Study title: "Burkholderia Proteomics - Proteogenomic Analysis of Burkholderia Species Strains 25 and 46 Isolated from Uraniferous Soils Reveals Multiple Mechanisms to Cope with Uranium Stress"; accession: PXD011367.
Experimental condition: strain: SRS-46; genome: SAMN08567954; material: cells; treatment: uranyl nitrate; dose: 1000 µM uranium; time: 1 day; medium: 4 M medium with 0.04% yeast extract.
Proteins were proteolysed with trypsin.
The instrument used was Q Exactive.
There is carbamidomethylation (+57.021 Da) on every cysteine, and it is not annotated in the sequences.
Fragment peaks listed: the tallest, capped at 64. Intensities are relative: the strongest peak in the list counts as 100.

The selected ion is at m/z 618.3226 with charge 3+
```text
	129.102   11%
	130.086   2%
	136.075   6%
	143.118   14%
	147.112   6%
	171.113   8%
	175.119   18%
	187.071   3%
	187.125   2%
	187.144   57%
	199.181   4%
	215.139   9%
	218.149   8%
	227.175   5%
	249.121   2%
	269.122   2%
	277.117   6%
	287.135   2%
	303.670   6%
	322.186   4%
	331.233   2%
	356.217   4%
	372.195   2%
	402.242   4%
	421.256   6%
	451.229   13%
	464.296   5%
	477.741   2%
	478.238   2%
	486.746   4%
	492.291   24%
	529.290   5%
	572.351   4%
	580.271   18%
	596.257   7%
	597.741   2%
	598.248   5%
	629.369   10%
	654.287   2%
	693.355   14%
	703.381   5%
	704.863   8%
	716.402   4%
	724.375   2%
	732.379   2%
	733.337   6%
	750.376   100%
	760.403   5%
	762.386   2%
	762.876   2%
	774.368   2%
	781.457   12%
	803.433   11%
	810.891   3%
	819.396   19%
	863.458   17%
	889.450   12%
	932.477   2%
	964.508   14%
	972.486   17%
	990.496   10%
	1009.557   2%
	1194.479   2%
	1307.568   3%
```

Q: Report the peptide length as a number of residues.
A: 17 residues long.

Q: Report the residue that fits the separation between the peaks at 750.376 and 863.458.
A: A gap of 113.082 fits leucine or isoleucine (L/I), residue mass 113.084.

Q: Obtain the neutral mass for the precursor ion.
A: Multiplying (m/z − 1.00728) by 3 gives a neutral mass of 1851.946 Da.

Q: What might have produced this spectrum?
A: GILHAPNGETIGLEFER [near certain, 99%]

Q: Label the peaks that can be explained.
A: 143.118: a2, 171.113: b2, 175.119: y1, 187.071: GE internal, 187.144: TI-CO internal, 199.181: IL-CO internal, 215.139: TI internal, 227.175: IL internal, 249.121: EF-CO internal, 269.122: PNG internal, 277.117: EF internal, 287.135: y2-NH3, 322.186: LHA internal, 372.195: b8-NH3²⁺, 421.256: b4, 451.229: y3, 464.296: a5, 486.746: b10-H2O²⁺, 492.291: b5, 580.271: y4, 693.355: y5, 703.381: b7, 750.376: y6, 760.403: b8, 863.458: y7, 889.450: b9, 964.508: y8, 972.486: b10-H2O, 990.496: b10

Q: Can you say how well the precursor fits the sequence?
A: Error -1.0 ppm vs. calculated m/z 618.3232.